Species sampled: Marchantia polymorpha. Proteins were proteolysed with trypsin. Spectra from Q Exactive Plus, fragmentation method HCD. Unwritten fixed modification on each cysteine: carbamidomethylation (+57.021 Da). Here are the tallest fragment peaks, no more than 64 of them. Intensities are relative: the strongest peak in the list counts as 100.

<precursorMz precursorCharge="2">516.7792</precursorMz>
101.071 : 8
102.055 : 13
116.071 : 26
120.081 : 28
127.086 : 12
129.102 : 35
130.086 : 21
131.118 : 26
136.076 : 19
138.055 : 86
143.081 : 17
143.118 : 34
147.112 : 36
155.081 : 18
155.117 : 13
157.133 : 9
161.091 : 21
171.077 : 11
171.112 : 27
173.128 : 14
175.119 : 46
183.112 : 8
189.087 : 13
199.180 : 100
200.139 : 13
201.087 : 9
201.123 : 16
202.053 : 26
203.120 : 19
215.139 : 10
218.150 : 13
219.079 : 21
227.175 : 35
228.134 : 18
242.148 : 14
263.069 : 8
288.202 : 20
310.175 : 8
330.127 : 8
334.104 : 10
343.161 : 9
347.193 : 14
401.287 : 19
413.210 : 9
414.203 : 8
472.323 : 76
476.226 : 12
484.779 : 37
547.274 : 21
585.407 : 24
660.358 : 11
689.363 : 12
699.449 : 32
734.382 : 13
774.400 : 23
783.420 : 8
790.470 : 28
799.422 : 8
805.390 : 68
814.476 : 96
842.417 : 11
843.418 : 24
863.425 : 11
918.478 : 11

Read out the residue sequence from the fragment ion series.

Precursor at m/z 516.7792 and 2+, hence neutral mass 1031.544 Da.

y ions, from the C-terminus, starting at water plus a proton (19.018):
y1 175.119: +156.101 = R
y2 288.202: +113.083 = L/I
y3 401.287: +113.085 = L/I
y4 472.323: +71.036 = A
y5 585.407: +113.084 = L/I
y6 699.449: +114.042 = N
y7 814.476: +115.027 = D
Final y -> MH+: 218.08 = maybe A + M(+15.99), or M + S; order not shown

Stepping through the b ions from the N-terminus, beginning from a proton (1.007):
b2 219.079: +218.072 = maybe A + M(+15.99), or M + S; order not shown
b3 334.104: +115.025 = D

These steps get as far as <gap 218.072>DNLALLR, leaving the gaps open. L is written for L/I.

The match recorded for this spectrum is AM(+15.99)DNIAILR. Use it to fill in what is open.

Gap 218.072 -> AM(+15.99) (218.073)
Total: 1031.543 Da calculated, 1031.544 Da from the precursor.

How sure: almost certain
Fragment annotation: b2-CH4SO 155.081; y1 175.119; b2 219.079; y2 288.202; b3 334.104; int(DNI) 343.161; y3 401.287; y4 472.323; precursor-CH4SO^2 484.779; y5 585.407; y6 699.449; y7 814.476